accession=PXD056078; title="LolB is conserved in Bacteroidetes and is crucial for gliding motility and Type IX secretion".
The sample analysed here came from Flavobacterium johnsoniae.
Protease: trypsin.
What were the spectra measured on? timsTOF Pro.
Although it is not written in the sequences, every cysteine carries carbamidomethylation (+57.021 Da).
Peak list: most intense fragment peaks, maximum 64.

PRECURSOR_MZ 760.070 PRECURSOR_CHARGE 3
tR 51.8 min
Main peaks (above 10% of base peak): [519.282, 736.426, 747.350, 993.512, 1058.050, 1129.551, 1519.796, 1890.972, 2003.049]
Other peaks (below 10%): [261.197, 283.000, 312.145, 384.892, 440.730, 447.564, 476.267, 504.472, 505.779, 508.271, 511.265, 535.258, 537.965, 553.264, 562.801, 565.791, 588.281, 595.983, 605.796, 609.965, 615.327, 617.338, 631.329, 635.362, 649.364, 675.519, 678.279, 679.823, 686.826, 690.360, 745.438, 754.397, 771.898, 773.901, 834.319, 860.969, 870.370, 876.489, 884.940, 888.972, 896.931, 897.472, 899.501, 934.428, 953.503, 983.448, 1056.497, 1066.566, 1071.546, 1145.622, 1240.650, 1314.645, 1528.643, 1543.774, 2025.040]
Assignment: FQINGNHLILDNYFLTDIK
Confidence: very likely, 90%
PTMs: none; Bond coverage: 5 of 18; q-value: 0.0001; Organism: Flavobacterium johnsoniae; Precursor neutral mass: 2277.188 Da
Fragment matches: 476.267 [y4], 519.282 [b9++], 690.360 [b12++], 736.426 [y6], 754.397 [prec-NH3+++], 771.898 [b13++], 899.501 [y7], 993.512 [y17-NH3++], 1058.050 [b18-NH3++], 2003.049 [y17]